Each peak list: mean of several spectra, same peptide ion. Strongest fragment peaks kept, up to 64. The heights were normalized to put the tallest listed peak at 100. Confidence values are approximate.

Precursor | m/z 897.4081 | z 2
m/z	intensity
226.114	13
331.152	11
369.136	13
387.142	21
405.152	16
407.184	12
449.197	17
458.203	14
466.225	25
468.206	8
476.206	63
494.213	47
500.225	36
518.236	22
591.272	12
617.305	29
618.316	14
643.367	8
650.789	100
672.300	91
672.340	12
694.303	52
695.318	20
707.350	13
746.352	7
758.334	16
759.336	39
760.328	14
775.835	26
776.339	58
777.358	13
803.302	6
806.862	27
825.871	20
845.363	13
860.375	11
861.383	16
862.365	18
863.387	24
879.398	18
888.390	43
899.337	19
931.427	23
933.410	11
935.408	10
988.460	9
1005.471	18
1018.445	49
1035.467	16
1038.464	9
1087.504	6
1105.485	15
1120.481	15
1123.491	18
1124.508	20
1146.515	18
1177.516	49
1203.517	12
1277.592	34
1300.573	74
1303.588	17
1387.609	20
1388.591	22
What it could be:
1. GSVYSPGQSATSPGQHAY, confident
Chemical formula: C77H112N22O28; Intensity explained: 65%; Cleavages seen: 12 of 17; Order not shown by the fragments: G1-V3, P13-G14, Q15-A17
Peak annotations:
226.114	b3-H2O
407.184	b4
466.225	a5
476.206	b5-H2O
494.213	b5
500.225	y4-H2O
518.236	y4
591.272	b6
650.789	y13^2
672.300	y6
694.303	y14^2
758.334	b8-H2O
759.336	y7
760.328	y7+i
775.835	y15^2
776.339	b8
806.862	b17^2
845.363	b9-H2O
860.375	y8
863.387	b9
888.390	p-H2O^2
931.427	y9
1018.445	y10
1035.467	b11
1105.485	b12-NH3
1146.515	y11
1203.517	y12
1300.573	y13
1387.609	y14
1388.591	y14+i

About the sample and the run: The sample material stems from Zea mays. Fragmentation | CID.